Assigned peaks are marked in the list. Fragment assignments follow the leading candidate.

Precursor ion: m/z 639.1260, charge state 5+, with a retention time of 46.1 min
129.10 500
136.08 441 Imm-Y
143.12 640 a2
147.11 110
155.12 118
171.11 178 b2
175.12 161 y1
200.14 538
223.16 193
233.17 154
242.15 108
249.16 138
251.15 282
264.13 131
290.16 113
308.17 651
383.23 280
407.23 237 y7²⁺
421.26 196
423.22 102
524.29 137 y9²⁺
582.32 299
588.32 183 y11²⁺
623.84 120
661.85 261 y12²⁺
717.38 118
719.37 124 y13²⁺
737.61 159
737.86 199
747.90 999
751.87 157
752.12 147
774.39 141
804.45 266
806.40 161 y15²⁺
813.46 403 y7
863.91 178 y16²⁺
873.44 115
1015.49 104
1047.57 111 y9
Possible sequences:
* GLQYLLEK(+57.02)GDYKDSSDFGAPHPQVQSVR (prob. 15%)
* GLQYLLEKGDYK(+57.02)DSSDFGAPHPQVQSVR (prob. 15%)
* GLQYLLEKGD(+57.02)YKDSSDFGAPHPQVQSVR (prob. 5%)
* other (prob. 65%)

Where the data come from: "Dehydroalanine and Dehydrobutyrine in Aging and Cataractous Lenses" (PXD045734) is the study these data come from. The sample under study is from Homo sapiens. Lens regions homogenized and split into water-soluble, urea-soluble and urea-insoluble fractions; reduced, alkylated, trypsin-digested, STAGE-tip cleaned; nanoLC C18 90-min gradient, Q Exactive Plus, data-dependent HCD MS/MS. Experimental condition: material: lens fiber cells; extract: urea-insoluble fraction; lens region: inner nucleus. Protein cleavage by trypsin. Peptide fragmentation: HCD.